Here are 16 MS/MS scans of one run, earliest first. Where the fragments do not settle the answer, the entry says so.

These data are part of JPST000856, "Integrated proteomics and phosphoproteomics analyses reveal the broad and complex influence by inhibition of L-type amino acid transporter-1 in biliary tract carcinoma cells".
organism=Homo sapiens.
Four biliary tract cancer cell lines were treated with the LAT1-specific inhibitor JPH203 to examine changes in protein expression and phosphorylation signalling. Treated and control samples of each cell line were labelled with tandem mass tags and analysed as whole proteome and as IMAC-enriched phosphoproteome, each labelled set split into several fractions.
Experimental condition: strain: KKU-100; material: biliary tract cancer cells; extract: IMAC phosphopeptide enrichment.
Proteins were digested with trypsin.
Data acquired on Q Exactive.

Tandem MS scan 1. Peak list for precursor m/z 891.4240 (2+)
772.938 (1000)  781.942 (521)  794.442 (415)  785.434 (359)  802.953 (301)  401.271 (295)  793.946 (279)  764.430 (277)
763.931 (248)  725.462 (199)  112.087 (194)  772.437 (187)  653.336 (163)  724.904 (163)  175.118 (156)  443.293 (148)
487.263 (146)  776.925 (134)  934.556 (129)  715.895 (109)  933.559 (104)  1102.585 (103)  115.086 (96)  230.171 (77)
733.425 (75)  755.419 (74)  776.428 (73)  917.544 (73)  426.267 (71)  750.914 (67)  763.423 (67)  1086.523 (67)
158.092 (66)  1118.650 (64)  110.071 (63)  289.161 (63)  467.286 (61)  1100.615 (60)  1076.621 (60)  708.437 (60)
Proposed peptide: [TMT6plex]-GRPARPS[Phospho]PS[Phospho]PTGGR
Reliability: 90%
Calculated mass: 1780.8338 Da
Matched intensity: 18%
Bonds covered: 4 of 13
Source protein: Centrosomal protein CCDC61 (CCDC61, Q9Y6R9)
Position in protein: 328-341
Taxon: Homo sapiens
Residues whose order the peaks leave open: G1-R2, P3-S9, P10-T11
Peak assignments:
112.087 Imm-R-NH3
158.092 y1-NH3
175.118 y1
230.171 cleaved tag
289.161 y3
426.267 b2-NH3
443.293 b2
467.286 b7-H3PO4++
487.263 y5
653.336 y7-H3PO4
933.559 b7-H3PO4

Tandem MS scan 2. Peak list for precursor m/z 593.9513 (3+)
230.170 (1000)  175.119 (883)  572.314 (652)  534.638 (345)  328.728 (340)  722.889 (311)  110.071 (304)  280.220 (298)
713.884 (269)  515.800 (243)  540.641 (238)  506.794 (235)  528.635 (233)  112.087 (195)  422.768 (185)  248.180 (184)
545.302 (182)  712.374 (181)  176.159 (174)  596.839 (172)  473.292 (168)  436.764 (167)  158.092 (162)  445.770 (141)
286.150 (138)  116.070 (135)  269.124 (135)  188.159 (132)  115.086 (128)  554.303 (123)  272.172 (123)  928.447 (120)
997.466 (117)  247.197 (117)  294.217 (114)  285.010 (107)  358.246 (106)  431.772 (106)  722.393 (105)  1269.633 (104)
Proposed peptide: [TMT6plex]-K[TMT6plex]S[Phospho]SEAS[Phospho]PTAQR
Reliability: 95%
Calculated mass: 1778.8371 Da
Matched intensity: 44%
Bonds covered: 3 of 10
Source protein: BRCA1-associated protein (BRAP, Q7Z569)
Position in protein: 92-102
Taxon: Homo sapiens
Residues whose order the peaks leave open: S2-S6, P7-Q10
Peak assignments:
112.087 Imm-R-NH3
158.092 y1-NH3
175.119 y1
230.170 cleaved tag
286.150 y2-NH3
294.217 b1++
328.728 b2-H3PO4++
436.764 b4-H3PO4++
554.303 y5-H2O
572.314 y5
712.374 y7-H3PO4
928.447 y9-H3PO4

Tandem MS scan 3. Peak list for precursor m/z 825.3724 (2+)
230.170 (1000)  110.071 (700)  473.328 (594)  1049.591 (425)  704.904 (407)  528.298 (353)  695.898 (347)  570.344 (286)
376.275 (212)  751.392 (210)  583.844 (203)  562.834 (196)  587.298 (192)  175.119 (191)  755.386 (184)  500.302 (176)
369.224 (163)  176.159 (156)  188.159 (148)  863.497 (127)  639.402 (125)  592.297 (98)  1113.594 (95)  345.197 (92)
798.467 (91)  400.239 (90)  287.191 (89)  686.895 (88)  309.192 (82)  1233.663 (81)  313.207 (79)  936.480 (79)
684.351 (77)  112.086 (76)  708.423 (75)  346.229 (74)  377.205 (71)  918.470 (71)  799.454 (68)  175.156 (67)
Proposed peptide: [TMT6plex]-M[Oxidation]SQPGS[Phospho]PS[Phospho]PK[TMT6plex]
Reliability: 90%
Calculated mass: 1648.7339 Da
Matched intensity: 32%
Bonds covered: 4 of 9
Source protein: Chromodomain-helicase-DNA-binding protein 4 (CHD4, Q14839)
Position in protein: 1530-1539
Taxon: Homo sapiens
Residues whose order the peaks leave open: S2-Q3, P4-S8
Peak assignments:
230.170 cleaved tag
376.275 y1
377.205 b1
400.239 b2-CH4SO
473.328 y2
528.298 b3-CH4SO
592.297 b3
639.402 y4-H3PO4

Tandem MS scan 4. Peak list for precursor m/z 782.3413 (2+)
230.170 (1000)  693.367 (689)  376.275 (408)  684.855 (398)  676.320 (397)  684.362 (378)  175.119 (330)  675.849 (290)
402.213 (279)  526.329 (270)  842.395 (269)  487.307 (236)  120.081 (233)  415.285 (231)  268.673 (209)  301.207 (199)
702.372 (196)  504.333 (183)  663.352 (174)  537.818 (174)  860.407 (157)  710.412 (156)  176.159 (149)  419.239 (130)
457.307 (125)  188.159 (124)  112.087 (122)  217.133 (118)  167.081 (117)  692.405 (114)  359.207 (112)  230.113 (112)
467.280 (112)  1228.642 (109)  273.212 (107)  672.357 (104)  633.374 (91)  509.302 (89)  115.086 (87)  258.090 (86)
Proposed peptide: [TMT6plex]-ARS[Phospho]PS[Phospho]PC[Carbamidomethyl]PFR
Reliability: 99%
Calculated mass: 1562.6669 Da
Matched intensity: 39%
Bonds covered: 5 of 9
Source protein: Inositol-trisphosphate 3-kinase B (ITPKB, P27987)
Position in protein: 172-181
Taxon: Homo sapiens
Residues whose order the peaks leave open: S3-S5, P6-C7, P8-F9
Peak assignments:
112.087 Imm-R-NH3
120.081 Imm-F
175.119 y1
230.170 cleaved tag
273.212 a1
301.207 b1
402.213 y3-NH3
419.239 y3
457.307 b2
526.329 b3-H3PO4
676.320 y5
842.395 y7-H3PO4

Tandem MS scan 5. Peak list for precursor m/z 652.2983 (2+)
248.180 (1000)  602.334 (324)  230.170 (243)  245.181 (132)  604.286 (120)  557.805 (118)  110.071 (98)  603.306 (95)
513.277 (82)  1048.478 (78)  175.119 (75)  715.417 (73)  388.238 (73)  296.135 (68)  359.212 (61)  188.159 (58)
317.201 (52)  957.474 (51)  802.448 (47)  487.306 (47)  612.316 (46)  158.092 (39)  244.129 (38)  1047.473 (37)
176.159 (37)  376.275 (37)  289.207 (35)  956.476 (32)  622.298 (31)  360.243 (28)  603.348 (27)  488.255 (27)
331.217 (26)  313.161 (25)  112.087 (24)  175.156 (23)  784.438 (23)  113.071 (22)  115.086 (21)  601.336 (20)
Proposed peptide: [TMT6plex]-SAVDLSC[Carbamidomethyl]S[Phospho]R
Reliability: 90%
Alternative assignments: [TMT6plex]-SAVDLS[Phospho]C[Carbamidomethyl]SR (prob. 10%)
The doubt is over which residue is modified.
Calculated mass: 1302.5842 Da
Matched intensity: 37%
Bonds covered: 7 of 8
Source protein: Plakophilin-3 (PKP3, Q9Y446)
Position in protein: 123-131
Taxon: Homo sapiens
Residues whose order the peaks leave open: C7-S8
Peak assignments for the leading candidate:
112.087 Imm-R-NH3
158.092 y1-NH3
175.119 y1
230.170 cleaved tag
289.207 a1
317.201 b1
360.243 a2
388.238 b2
487.306 b3
602.334 b4
603.306 prec-H3PO4++
604.286 y5-H3PO4
715.417 b5
784.438 b6-H2O
802.448 b6

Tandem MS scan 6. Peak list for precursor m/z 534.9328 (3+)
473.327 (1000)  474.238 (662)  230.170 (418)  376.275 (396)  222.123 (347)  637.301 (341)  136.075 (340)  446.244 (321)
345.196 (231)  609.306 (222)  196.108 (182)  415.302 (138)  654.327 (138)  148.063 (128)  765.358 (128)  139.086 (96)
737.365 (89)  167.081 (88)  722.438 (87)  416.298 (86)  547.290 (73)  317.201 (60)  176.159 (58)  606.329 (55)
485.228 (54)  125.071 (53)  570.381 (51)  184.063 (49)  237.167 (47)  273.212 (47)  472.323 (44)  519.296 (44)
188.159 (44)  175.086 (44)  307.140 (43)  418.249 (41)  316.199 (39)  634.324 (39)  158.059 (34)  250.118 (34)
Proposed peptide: [TMT6plex]-DEYQTS[Phospho]PPK[TMT6plex]
Reliability: 90%
Alternative assignments: [TMT6plex]-DEYQT[Phospho]SPPK[TMT6plex] (prob. 10%)
The doubt is over which residue is modified.
Calculated mass: 1601.7744 Da
Matched intensity: 67%
Bonds covered: 7 of 8
Source protein: Microtubule-actin cross-linking factor 1, isoforms 1/2/3/4/5 (MACF1, Q9UPN3)
Position in protein: 2001-2009
Taxon: Homo sapiens
Residues whose order the peaks leave open: T5-S6
Peak assignments for the leading candidate:
136.075 Imm-Y
230.170 cleaved tag
237.167 y2++
317.201 a1
345.196 b1
376.275 y1
446.244 a2
473.327 y2
474.238 b2
570.381 y3
609.306 a3
637.301 b3
737.365 a4
765.358 b4

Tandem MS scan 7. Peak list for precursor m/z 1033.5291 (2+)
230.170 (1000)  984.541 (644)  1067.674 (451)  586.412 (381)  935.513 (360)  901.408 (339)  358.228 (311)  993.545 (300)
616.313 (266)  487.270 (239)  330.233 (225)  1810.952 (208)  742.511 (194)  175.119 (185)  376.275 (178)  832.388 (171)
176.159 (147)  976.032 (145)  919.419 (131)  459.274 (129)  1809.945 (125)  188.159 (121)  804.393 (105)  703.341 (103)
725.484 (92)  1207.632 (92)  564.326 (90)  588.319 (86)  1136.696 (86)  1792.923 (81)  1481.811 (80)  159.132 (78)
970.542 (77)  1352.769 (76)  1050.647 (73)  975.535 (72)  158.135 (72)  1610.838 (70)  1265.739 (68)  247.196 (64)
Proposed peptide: [TMT6plex]-QEESES[Phospho]PVERPLK[TMT6plex]
Reliability: 99%
Calculated mass: 2065.0498 Da
Matched intensity: 69%
Bonds covered: 9 of 12
Source protein: SRSF protein kinase 1 (SRPK1, Q96SB4)
Position in protein: 306-318
Taxon: Homo sapiens
Residues whose order the peaks leave open: P7-E9, P11-L12
Peak assignments:
230.170 cleaved tag
330.233 a1
358.228 b1
376.275 y1
459.274 a2
487.270 b2
586.412 y3
588.319 a3
616.313 b3
703.341 b4
725.484 y4-NH3
742.511 y4
804.393 a5
832.388 b5
901.408 b6-H3PO4
984.541 prec-H3PO4++
1050.647 y7-NH3
1067.674 y7
1136.696 y8-H3PO4
1265.739 y9-H3PO4
1352.769 y10-H3PO4
1481.811 y11-H3PO4

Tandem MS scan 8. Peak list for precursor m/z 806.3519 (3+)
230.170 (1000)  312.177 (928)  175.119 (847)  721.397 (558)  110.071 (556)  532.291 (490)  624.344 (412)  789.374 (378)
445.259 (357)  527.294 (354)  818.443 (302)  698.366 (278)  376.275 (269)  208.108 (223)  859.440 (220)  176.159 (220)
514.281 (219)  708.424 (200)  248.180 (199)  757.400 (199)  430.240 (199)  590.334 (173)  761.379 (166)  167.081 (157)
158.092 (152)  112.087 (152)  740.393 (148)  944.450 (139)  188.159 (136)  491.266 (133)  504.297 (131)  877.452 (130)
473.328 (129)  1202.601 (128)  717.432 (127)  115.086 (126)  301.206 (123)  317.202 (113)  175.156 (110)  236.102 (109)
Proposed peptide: [TMT6plex]-AGSSPC[Carbamidomethyl]LGS[Phospho]SSAASS[Phospho]PPPPASR
Reliability: 35%
Alternative assignments: [TMT6plex]-AGSSPC[Carbamidomethyl]LGSS[Phospho]SAASS[Phospho]PPPPASR (prob. 20%); [TMT6plex]-AGSSPC[Carbamidomethyl]LGSSS[Phospho]AASS[Phospho]PPPPASR (prob. 15%); [TMT6plex]-AGSSPC[Carbamidomethyl]LGS[Phospho]SSAAS[Phospho]SPPPPASR (prob. 10%)
The doubt is over which residue is modified.
Peak assignments for the leading candidate:
112.087 Imm-R-NH3
158.092 y1-NH3
175.119 y1
230.170 cleaved tag
301.206 b1
430.240 y4
445.259 b3
504.297 a4
514.281 b4-H2O
527.294 y5
532.291 b4
624.344 y6
721.397 y7
761.379 a6
789.374 b6
877.452 y9-H3PO4

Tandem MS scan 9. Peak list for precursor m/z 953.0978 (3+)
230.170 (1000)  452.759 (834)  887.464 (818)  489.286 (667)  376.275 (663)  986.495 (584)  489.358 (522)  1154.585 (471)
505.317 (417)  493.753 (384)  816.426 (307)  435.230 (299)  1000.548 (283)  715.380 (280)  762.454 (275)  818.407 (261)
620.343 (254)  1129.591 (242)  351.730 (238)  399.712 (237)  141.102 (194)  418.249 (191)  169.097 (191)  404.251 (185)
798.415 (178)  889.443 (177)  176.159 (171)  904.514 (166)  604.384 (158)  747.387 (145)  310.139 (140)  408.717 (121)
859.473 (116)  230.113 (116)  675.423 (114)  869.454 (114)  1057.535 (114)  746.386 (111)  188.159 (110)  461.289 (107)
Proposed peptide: [TMT6plex]-K[TMT6plex]DS[Phospho]NELS[Phospho]DSAGEEDSADLK[TMT6plex]
Reliability: 45%
Alternative assignments: [TMT6plex]-K[TMT6plex]DS[Phospho]NELSDS[Phospho]AGEEDSADLK[TMT6plex] (prob. 25%); [TMT6plex]-K[TMT6plex]DSNELS[Phospho]DS[Phospho]AGEEDSADLK[TMT6plex] (prob. 10%)
The doubt is over which residue is modified.
Source protein: ATPase MORC2 (MORC2, Q9Y6X9)
Position in protein: 771-789
Taxon: Homo sapiens
Peak assignments for the leading candidate:
230.170 cleaved tag
351.730 b2++
376.275 y1
435.230 b3++
489.358 y2
604.384 y3
675.423 y4
762.454 y5
859.473 y6-H2O
869.454 b3

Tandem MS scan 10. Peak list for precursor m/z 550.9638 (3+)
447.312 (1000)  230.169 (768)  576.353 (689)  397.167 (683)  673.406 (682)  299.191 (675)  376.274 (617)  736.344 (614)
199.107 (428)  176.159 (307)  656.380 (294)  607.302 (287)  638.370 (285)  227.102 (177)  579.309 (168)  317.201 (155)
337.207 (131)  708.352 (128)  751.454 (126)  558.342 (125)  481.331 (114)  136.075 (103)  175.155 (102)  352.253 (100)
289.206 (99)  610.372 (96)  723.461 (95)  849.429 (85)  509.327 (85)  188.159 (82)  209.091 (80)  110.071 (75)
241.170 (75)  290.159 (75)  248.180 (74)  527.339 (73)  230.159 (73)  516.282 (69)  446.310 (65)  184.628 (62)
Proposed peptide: [TMT6plex]-S[Phospho]PLELEPEAK[TMT6plex]
Reliability: 99%
Calculated mass: 1649.8683 Da
Matched intensity: 74%
Bonds covered: 8 of 9
Source protein: DNA damage-binding protein 2 (DDB2, Q92466)
Position in protein: 26-35
Taxon: Homo sapiens
Residues whose order the peaks leave open: P2-L3
Peak assignments:
199.107 internal EP-CO
209.091 internal EP-H2O
227.102 internal EP
230.169 cleaved tag
337.207 y4++
376.274 y1
397.167 b1
447.312 y2
509.327 b3-H3PO4
558.342 y3-H2O
576.353 y3
579.309 a3
607.302 b3
638.370 b4-H3PO4
656.380 y4-NH3
673.406 y4
708.352 a4
736.344 b4
751.454 b5-H3PO4
849.429 b5

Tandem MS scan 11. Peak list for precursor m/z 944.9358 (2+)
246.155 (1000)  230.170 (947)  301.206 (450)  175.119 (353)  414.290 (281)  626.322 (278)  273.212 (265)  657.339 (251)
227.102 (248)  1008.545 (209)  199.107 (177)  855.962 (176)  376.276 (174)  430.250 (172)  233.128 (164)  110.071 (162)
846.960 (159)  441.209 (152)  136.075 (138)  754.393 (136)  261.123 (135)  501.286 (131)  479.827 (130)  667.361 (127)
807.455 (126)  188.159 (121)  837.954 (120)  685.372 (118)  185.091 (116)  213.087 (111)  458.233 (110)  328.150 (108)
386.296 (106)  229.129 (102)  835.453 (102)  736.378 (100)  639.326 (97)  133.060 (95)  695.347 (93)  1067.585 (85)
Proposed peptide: [TMT6plex]-ALSS[Phospho]DSILS[Phospho]PAPDAR
Reliability: 55%
Alternative assignments: [TMT6plex]-ALS[Phospho]SDSILS[Phospho]PAPDAR (prob. 40%)
The doubt is over which residue is modified.
Source protein: Mitotic interactor and substrate of PLK1 (MISP, Q8IVT2)
Position in protein: 392-406
Taxon: Homo sapiens
Peak assignments for the leading candidate:
175.119 y1
185.091 internal PD-CO
213.087 internal PD
229.129 y2-NH3
230.170 cleaved tag
246.155 y2
273.212 a1
301.206 b1
386.296 a2
414.290 b2
441.209 y4-NH3
458.233 y4
626.322 y6
685.372 b5-H3PO4
695.347 y7-H3PO4
1008.545 y10-H3PO4

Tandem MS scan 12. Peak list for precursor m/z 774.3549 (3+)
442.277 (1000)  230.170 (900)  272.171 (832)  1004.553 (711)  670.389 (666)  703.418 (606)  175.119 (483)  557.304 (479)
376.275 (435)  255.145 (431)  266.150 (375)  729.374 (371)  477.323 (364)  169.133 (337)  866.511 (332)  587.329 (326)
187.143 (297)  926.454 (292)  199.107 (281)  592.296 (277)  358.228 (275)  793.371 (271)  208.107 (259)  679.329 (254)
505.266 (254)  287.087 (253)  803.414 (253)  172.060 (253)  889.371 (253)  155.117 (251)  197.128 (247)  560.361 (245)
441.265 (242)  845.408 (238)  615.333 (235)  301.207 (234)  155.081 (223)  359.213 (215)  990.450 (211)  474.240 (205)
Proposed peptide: [TMT6plex]-AGM[Oxidation]SSNQS[Phospho]ISS[Phospho]PVLDAVPR
Reliability: 50%
Alternative assignments: [TMT6plex]-AGM[Oxidation]SSNQSIS[Phospho]S[Phospho]PVLDAVPR (prob. 30%); [TMT6plex]-AGM[Oxidation]SSNQS[Phospho]IS[Phospho]SPVLDAVPR (prob. 15%)
The doubt is over which residue is modified.
Source protein: Serine/arginine repetitive matrix protein 2 (SRRM2, Q9UQ35)
Position in protein: 1394-1412
Taxon: Homo sapiens
Peak assignments for the leading candidate:
169.133 internal PV-CO
175.119 y1
197.128 internal PV
230.170 cleaved tag
255.145 y2-NH3
272.171 y2
301.207 b1
358.228 b2
441.265 b3-CH4SO
442.277 y4
505.266 b3
557.304 y5
592.296 b4
615.333 b5-CH4SO
670.389 y6
679.329 b5
729.374 b6-CH4SO
793.371 b6
866.511 y8
990.450 b8-H3PO4

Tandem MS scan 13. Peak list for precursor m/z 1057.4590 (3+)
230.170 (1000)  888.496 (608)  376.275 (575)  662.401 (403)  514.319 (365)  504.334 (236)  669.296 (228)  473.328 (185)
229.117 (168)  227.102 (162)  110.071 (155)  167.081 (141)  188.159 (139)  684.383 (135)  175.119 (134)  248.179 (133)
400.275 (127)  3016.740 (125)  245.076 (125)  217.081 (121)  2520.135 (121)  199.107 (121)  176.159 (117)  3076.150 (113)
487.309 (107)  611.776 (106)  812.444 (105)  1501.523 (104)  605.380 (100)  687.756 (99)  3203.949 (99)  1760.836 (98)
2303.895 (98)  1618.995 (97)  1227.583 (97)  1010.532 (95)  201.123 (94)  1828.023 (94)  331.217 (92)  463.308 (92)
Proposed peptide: [TMT6plex]-GLNTS[Phospho]QESDDDILDESSS[Phospho]PEGTQK[TMT6plex]
Reliability: 20%
Alternative assignments: [TMT6plex]-GLNTSQES[Phospho]DDDILDESSS[Phospho]PEGTQK[TMT6plex] (prob. 15%); [TMT6plex]-GLNT[Phospho]SQESDDDILDESSS[Phospho]PEGTQK[TMT6plex] (prob. 10%); [TMT6plex]-GLNTS[Phospho]QES[Phospho]DDDILDESSSPEGTQK[TMT6plex] (prob. 5%)
The doubt is over which residue is modified.
Peak assignments for the leading candidate:
230.170 cleaved tag
376.275 y1
400.275 b2
487.309 y2-NH3
504.334 y2
514.319 b3
605.380 y3
662.401 y4
684.383 b5-H3PO4
812.444 b6-H3PO4
888.496 y6

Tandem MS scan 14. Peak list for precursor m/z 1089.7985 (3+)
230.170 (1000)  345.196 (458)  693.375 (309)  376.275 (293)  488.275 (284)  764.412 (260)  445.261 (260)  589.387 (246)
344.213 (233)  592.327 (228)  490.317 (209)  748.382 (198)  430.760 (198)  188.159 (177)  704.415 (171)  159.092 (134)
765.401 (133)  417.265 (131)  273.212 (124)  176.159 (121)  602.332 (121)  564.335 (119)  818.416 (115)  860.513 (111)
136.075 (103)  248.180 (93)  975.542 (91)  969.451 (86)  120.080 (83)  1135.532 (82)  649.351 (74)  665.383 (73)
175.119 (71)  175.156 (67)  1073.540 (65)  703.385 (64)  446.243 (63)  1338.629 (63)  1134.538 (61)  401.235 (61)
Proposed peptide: [TMT6plex]-NTFTAWS[Phospho]DEES[Phospho]DYEIDDRDVNK[TMT6plex]
Reliability: 95%
Calculated mass: 3266.3736 Da
Matched intensity: 75%
Bonds covered: 13 of 21
Source protein: La-related protein 1 (LARP1, Q6PKG0)
Position in protein: 621-642
Taxon: Homo sapiens
Residues whose order the peaks leave open: W6-D12, Y13-E14, I15-D16
Peak assignments:
120.080 Imm-F
136.075 Imm-Y
159.092 Imm-W
230.170 cleaved tag
344.213 b1
376.275 y1
417.265 a2
430.760 y5++
445.261 b2
488.275 y6++
490.317 y2
564.335 a3
589.387 y3
592.327 b3
602.332 y8++
665.383 a4
693.375 b4
704.415 y4
748.382 y10++
764.412 b5
860.513 y5
969.451 y14-H3PO4++
975.542 y6
1073.540 y7-NH3
1134.538 b8-H3PO4
1135.532 b8-H3PO4 iso1

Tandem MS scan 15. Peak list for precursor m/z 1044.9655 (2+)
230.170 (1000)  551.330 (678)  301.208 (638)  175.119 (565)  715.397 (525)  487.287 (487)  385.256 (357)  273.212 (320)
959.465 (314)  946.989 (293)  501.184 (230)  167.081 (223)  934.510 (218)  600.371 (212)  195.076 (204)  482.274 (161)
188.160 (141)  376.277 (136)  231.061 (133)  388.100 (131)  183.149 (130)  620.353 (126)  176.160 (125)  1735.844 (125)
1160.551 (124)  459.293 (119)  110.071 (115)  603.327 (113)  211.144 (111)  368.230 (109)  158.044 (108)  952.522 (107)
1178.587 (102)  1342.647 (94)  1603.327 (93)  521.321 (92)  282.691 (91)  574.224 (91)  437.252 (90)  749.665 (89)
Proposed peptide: [TMT6plex]-AWLDEDSNLS[Phospho]PS[Phospho]PLR
Reliability: 95%
Calculated mass: 2087.9169 Da
Matched intensity: 63%
Bonds covered: 8 of 14
Source protein: INO80 complex subunit B (INO80B, Q9C086)
Position in protein: 121-135
Taxon: Homo sapiens
Residues whose order the peaks leave open: E5-D6, S7-N8, L9-S12, P13-L14
Peak assignments:
175.119 y1
183.149 internal PL-CO
211.144 internal PL
230.170 cleaved tag
273.212 a1
301.208 b1
368.230 y3-NH3
385.256 y3
459.293 a2
487.287 b2
551.330 y5-H3PO4
600.371 b3
715.397 b4
959.465 b6
1160.551 b8
1342.647 b10-H3PO4

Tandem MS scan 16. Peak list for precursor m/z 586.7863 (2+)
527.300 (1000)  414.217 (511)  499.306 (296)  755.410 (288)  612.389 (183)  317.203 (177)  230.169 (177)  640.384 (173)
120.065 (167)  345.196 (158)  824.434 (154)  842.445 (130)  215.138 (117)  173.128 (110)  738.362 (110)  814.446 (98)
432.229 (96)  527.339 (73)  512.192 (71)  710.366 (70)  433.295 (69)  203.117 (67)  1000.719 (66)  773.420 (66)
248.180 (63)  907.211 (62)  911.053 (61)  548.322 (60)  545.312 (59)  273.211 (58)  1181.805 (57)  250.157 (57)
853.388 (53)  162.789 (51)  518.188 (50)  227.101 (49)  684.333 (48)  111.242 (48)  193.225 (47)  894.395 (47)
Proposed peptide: [TMT6plex]-DS[Phospho]LIDSLT
Reliability: 99%
Calculated mass: 1171.5576 Da
Matched intensity: 60%
Bonds covered: 5 of 7
Source protein: Eukaryotic translation initiation factor 6 (EIF6, P56537)
Position in protein: 238-245
Taxon: Homo sapiens
Residues whose order the peaks leave open: S6-L7
Peak assignments:
120.065 y1
215.138 y2-H2O
230.169 cleaved tag
317.203 a1
345.196 b1
414.217 b2-H3PO4
512.192 b2
527.300 b3-H3PO4
640.384 b4-H3PO4
710.366 a4
738.362 b4
755.410 b5-H3PO4
842.445 b6-H3PO4
853.388 b5